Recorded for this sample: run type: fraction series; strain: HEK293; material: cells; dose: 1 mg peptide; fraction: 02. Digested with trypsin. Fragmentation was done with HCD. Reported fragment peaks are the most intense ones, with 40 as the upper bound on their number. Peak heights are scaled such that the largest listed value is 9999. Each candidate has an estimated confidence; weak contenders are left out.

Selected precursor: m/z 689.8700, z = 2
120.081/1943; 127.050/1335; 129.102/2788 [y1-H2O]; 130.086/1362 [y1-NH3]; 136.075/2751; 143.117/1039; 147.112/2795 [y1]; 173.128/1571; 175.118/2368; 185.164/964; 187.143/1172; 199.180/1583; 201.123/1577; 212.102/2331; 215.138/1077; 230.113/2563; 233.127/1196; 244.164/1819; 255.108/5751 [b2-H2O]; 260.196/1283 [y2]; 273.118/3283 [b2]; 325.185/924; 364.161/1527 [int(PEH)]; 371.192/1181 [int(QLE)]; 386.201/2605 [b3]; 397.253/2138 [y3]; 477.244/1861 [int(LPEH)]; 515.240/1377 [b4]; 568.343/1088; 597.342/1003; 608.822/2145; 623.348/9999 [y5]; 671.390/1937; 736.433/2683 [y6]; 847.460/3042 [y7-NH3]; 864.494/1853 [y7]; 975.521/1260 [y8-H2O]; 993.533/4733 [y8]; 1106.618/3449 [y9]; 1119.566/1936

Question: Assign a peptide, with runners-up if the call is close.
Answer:
  (carb)-TQLEQLPEHIK [near certain, 99%]

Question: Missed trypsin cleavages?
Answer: Missed sites: 0.